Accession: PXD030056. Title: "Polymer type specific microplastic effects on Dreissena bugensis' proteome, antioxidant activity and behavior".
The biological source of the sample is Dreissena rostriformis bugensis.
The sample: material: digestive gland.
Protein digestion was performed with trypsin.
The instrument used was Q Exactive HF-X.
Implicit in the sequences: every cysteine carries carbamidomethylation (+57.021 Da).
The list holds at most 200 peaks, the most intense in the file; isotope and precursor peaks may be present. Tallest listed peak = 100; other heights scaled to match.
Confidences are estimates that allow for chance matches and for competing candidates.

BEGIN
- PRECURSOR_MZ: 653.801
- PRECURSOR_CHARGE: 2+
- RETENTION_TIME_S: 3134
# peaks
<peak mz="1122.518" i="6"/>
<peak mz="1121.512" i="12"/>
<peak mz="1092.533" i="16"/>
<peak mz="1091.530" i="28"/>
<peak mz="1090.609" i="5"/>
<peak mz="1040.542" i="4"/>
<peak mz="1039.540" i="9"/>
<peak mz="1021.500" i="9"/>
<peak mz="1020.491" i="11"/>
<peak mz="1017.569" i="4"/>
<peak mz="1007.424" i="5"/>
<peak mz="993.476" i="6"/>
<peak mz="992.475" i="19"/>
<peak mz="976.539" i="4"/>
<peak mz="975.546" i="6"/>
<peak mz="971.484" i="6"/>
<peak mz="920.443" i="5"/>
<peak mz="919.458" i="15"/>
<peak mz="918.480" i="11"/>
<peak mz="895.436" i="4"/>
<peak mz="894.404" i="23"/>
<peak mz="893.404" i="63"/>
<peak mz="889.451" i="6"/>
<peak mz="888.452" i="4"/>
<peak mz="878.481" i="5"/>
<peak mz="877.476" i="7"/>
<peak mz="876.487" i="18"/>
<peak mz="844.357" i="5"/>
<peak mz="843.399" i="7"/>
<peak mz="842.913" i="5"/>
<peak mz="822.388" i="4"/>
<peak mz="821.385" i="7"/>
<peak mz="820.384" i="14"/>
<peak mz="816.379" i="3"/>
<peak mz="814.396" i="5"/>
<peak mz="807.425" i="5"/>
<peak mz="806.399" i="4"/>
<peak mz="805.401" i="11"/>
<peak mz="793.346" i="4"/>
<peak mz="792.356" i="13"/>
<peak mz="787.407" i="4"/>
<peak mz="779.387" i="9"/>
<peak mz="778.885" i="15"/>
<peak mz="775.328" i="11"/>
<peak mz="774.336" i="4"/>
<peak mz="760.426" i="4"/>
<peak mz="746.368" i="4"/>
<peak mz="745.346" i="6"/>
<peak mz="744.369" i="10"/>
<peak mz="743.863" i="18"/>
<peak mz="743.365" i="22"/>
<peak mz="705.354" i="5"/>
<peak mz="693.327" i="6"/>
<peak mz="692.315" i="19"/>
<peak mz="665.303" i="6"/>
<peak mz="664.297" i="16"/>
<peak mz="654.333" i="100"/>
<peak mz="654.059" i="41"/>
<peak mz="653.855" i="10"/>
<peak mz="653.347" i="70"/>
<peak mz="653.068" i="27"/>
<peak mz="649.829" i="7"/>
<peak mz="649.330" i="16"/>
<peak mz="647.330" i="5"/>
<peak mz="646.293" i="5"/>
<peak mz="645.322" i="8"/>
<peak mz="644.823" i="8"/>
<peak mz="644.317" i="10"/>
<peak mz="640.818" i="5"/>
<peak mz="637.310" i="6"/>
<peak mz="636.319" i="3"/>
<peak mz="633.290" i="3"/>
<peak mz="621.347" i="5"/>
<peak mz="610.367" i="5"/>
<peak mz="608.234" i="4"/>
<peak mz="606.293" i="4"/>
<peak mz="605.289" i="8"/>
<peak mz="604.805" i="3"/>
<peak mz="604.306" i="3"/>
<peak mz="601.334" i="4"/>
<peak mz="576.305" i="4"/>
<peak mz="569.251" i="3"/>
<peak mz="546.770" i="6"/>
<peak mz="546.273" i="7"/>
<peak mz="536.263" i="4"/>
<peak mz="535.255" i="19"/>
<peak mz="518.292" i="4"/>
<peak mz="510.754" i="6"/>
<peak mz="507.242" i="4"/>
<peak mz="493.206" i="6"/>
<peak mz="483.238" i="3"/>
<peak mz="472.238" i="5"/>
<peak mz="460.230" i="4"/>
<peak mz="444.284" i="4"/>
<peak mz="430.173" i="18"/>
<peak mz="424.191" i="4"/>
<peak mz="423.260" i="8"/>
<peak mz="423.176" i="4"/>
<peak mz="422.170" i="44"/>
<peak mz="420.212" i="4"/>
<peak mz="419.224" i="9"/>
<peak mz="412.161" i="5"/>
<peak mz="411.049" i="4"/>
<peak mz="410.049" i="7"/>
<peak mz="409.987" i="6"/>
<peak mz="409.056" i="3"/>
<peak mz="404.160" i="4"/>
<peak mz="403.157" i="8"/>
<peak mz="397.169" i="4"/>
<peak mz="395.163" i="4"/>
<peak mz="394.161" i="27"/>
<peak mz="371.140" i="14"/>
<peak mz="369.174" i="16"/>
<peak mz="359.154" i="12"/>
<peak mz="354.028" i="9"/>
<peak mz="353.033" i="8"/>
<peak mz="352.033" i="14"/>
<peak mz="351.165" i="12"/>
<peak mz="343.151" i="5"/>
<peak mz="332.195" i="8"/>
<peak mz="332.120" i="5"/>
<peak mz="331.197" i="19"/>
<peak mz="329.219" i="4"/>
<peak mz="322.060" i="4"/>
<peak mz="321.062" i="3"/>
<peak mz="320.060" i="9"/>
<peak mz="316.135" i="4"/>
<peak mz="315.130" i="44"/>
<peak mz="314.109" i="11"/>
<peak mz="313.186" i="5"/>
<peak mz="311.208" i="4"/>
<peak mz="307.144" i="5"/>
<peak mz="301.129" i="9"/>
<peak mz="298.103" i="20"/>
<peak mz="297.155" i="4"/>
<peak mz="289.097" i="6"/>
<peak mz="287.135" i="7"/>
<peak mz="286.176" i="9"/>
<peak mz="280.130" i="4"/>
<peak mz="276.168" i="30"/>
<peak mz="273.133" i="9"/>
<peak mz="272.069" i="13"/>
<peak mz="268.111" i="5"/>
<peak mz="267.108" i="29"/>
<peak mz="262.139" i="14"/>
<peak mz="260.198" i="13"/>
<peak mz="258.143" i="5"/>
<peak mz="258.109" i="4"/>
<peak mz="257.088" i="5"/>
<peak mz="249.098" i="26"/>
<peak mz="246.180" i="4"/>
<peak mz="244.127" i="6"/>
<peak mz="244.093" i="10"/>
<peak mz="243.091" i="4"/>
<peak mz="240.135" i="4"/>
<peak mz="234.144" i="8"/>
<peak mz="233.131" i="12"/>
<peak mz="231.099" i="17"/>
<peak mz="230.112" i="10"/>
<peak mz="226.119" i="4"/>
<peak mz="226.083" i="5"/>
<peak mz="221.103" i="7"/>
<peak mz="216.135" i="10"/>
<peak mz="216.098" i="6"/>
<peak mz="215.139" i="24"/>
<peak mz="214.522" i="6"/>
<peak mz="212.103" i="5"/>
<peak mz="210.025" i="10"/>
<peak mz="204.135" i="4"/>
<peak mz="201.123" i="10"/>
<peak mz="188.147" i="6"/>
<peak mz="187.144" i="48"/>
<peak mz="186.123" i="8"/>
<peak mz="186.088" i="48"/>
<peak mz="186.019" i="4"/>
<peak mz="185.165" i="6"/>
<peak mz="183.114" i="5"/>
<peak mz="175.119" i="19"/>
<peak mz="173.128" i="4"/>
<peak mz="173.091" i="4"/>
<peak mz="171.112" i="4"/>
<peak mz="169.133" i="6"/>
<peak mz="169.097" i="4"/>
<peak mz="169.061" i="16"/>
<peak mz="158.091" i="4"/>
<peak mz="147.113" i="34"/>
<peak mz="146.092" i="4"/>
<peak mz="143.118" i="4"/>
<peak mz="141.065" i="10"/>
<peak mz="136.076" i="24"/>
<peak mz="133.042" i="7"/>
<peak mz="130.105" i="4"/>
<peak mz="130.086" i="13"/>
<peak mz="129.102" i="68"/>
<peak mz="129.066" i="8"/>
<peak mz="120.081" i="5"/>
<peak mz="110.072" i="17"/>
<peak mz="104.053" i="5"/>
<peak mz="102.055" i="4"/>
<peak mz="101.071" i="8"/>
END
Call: ANEVTQEICDK, confident
PTMs: only the fixed ones | Theoretical neutral mass: 1305.5871 Da | Backbone bonds with an ion: 9 of 10 | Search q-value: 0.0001 | Protein: Mitogen-activated protein kinase kinase kinase kinase (DPMN_089183, A0A9D4KVX4) | Precursor neutral mass: 1305.587 Da | Stretches of unproven order: A1-N2
Peaks accounted for:
| m/z | ion |
|---|---|
| 129.102 | y1-H2O |
| 893.404 | y7 |
| 186.088 | b2 |
| 315.130 | b3 |
| 422.170 | y3 |
| 147.113 | y1 |
| 894.404 | y7 M+1 |
| 298.103 | b3-NH3 |
| 992.475 | y8 |
| 535.255 | y4 |
| 664.297 | y5 |
| 169.061 | b2-NH3 |
| 262.139 | y2 |
| 130.086 | y1-NH3 |
| 792.356 | y6 |
| 1121.512 | y9 |
| 359.154 | int TQE |
| 775.328 | y6-NH3 |
| 101.071 | imm. Q |
| 133.042 | imm. C(cam) |
| 287.135 | a3 |
| 1122.518 | y9 M+1 |
| 993.476 | y8 M+1 |
| 244.127 | y2-H2O |
| 665.303 | y5 M+1 |
| 646.293 | y5-H2O |
| 472.238 | int TQEI |
| 102.055 | imm. E |
| 404.160 | y3-H2O |
| 158.091 | a2 |
| 423.176 | y3 M+1 |
| 130.105 | y1-H2O M+1 |
| 536.263 | y4 M+1 |
| 316.135 | b3 M+1 |
| 397.169 | b4-NH3 |
Probable co-eluting peptide: QCVIISGESGAGK, charge 2, m/z 653.33; its peaks: y2 204.135, b2 289.097, y4 332.195, y5 419.224, y7 605.289, y9 805.401